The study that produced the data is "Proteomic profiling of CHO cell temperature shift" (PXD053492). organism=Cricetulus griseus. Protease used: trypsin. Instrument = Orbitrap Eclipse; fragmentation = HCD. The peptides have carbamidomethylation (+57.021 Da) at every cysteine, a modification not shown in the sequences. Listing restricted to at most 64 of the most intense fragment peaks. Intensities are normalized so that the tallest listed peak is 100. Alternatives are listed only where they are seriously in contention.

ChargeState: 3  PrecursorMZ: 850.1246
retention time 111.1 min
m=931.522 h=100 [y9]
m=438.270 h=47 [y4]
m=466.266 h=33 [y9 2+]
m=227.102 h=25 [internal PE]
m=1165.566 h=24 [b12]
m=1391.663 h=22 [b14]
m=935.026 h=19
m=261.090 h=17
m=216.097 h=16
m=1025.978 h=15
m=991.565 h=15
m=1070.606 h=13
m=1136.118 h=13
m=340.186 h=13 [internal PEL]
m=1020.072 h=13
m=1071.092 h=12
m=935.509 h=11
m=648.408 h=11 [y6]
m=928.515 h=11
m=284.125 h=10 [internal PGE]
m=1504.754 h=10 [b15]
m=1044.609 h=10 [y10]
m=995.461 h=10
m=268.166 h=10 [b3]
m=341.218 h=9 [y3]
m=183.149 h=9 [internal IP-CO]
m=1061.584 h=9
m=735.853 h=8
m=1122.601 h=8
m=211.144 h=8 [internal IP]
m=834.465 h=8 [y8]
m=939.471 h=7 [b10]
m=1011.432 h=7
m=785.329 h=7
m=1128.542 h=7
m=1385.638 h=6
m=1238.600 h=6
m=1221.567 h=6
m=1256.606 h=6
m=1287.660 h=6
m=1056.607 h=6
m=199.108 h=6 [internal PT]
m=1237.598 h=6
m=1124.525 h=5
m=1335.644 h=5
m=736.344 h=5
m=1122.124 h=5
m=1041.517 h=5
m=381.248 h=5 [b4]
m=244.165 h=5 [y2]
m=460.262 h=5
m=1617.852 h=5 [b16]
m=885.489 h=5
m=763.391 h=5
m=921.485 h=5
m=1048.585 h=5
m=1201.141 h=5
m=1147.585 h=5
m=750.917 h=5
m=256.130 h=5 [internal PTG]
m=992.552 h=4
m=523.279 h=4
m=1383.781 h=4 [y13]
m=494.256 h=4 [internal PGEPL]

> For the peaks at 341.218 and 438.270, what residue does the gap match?
Spacing 97.052 -> proline (P), residue mass 97.053.

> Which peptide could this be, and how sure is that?
GIPLPTGDTSPEPELLPGEPLPPPK
Confidence in the match: 0.99
Not ruled out: none close